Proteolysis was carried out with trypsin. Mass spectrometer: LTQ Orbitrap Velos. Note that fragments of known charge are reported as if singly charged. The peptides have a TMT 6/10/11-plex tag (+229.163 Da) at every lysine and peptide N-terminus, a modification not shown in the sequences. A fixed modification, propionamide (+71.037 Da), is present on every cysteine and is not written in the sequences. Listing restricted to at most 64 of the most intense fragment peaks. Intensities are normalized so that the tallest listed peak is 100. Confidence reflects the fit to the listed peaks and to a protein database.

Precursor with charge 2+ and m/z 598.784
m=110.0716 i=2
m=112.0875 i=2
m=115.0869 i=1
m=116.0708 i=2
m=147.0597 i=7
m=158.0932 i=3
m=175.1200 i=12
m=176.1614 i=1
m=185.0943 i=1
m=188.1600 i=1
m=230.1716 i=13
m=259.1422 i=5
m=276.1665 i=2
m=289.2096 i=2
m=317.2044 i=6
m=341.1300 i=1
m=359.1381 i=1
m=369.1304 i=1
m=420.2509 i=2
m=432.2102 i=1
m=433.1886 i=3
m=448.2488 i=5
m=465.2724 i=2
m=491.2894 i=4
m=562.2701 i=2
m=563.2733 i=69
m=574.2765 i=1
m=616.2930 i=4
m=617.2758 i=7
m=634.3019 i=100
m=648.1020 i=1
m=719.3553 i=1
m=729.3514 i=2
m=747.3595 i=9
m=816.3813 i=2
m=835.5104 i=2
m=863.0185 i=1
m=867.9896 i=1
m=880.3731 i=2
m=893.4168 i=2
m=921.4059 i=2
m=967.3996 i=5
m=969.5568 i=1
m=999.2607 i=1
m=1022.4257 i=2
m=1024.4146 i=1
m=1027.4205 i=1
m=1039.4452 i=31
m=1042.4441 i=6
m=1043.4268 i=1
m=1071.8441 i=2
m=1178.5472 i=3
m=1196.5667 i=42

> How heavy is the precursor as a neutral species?
A neutral mass of 1195.553 Da follows from (m/z − 1.00728) × 2.

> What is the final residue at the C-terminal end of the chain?
Arginine (R).

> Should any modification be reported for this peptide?
No, none.

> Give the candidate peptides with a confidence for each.
SMDPSCTR (99%)

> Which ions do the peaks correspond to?
mz,ion
112.0875,imm(R-NH3)
158.0932,y1-NH3
175.1200,y1
185.0943,internal-PS
230.1716,intact tag
259.1422,y2-NH3
276.1665,y2
289.2096,a1
317.2044,b1
341.1300,internal-PSC-H2O
359.1381,internal-PSC
420.2509,a2
432.2102,y3-H2O
433.1886,y3-NH3
448.2488,b2
563.2733,b3
616.2930,y5-H2O
617.2758,y5-NH3
634.3019,y5
729.3514,b5-H2O
747.3595,b5
880.3731,y7
893.4168,a6
921.4059,b6
1196.5667,parent

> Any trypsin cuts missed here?
It has none.

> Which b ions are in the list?
b1, b2, b3, b5 and b6.

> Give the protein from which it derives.
Myeloid-associated differentiation marker (Myadm, O35682), residues 268 to 275.

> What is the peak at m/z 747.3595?
Peak m/z 747.3595 -> b5: the first 5 residues (SMDPS), charge 1+.